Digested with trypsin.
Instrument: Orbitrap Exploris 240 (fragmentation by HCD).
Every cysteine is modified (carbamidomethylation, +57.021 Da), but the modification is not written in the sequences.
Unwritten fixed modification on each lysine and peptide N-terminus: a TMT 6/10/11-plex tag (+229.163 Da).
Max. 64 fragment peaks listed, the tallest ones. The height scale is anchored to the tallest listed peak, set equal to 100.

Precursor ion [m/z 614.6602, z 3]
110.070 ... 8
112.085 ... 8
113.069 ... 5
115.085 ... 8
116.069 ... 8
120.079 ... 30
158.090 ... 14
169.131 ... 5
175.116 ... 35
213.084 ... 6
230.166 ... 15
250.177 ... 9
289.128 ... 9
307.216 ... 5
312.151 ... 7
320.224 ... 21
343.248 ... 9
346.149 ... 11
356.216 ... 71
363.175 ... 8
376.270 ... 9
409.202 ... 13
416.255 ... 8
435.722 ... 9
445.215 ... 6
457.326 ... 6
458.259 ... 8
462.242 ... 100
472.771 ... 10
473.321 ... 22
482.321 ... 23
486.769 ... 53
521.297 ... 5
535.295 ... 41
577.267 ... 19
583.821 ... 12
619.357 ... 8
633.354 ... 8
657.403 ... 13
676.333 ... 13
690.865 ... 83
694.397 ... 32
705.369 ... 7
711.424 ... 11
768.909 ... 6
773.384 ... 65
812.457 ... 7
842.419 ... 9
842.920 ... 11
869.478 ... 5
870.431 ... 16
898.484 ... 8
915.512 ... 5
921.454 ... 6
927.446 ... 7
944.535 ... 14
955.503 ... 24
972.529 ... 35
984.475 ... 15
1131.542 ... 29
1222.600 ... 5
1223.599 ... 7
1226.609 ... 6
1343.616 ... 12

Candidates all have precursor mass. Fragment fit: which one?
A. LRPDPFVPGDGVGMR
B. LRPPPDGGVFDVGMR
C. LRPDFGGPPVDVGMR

Best fit: C

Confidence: 99%
Ion assignments: 112.085 imm. R-17; 120.079 imm. F; 158.090 y1-17; 175.116 y1; 213.084 int(PD); 230.166 intact tag; 250.177 b2^2; 289.128 y2-17; 312.151 int(PVD); 343.248 b1; 346.149 y3-17; 356.216 b4^2; 363.175 y3; 409.202 int(PPVD); 435.722 y8^2; 445.215 y4-17; 458.259 b6^2; 462.242 y4; 482.321 b2-17; 486.769 b7^2; 535.295 b8^2; 577.267 y5; 583.821 b9^2; 633.354 b10^2; 676.333 y6; 690.865 b11^2; 694.397 b4-17; 711.424 b4; 768.909 b13^2; 773.384 y7; 870.431 y8; 898.484 b6-17; 915.512 b6; 944.535 a7; 955.503 b7-17; 972.529 b7; 984.475 y10; 1131.542 y11; 1343.616 y13